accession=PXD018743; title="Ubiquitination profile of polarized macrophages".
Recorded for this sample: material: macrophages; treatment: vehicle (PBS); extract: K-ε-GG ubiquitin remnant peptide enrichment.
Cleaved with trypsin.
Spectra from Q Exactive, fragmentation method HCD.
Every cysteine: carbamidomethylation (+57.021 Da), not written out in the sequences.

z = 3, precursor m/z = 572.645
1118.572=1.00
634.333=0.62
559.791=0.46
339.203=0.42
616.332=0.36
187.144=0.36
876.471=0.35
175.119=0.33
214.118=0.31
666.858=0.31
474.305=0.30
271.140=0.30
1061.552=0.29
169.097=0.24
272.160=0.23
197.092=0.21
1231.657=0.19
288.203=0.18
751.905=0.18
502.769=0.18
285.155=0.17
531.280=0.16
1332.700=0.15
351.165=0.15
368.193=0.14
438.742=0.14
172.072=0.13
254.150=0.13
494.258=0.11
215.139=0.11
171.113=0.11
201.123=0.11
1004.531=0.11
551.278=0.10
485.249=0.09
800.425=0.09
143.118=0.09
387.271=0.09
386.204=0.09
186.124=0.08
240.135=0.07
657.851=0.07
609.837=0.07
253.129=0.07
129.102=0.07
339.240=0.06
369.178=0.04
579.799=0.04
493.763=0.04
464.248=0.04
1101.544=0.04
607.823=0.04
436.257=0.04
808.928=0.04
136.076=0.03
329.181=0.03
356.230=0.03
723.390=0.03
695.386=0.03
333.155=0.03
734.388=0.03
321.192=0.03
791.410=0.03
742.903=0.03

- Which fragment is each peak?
  175.119	y1+ +R
288.203	y2+ +I
387.271	y3+ +V
474.305	y4+ +S
634.333	y5+ +C
876.471	y6+ +K[GG]
438.742	y6++
1004.531	y7+ +Q
502.769	y7++
1061.552	y8+ +G
531.280	y8++
1118.572	y9+ +G
559.791	y9++
1231.657	y10+ +L
616.332	y10++
1332.700	y11+ +T
666.858	y11++
751.905	y13++ +GL
808.928	y14++ +N
214.118	b2+ +VN
271.140	b3+ +G
493.763	y7-H2O++
494.258	y7-NH3++
1101.544	y9-NH3+
551.278	y9-NH3++
607.823	y10-NH3++
657.851	y11-H2O++
742.903	y13-H2O++
197.092	b2-NH3+
253.129	b3-H2O+
186.124	a2+
143.118	internal-GL-CO
171.113	internal-GL
172.072	internal-NG
187.144	internal-LT-CO
215.139	internal-LT
254.150	internal-GLT-H2O
272.160	internal-GLT
285.155	internal-NGL
329.181	internal-TLGG
386.204	internal-NGLT
485.249	internal-GGQK[GG]

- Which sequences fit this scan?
  VNGLTLGGQK[GG]CSVIR
ID confidence: 99%
Other candidates: none in contention

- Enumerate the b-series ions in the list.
  b2 and b3.

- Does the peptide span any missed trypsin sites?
  Missed sites: 0.

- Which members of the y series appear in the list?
  y1, y2, y3, y4, y5, y6, y7, y8, y9, y10, y11, y13 and y14.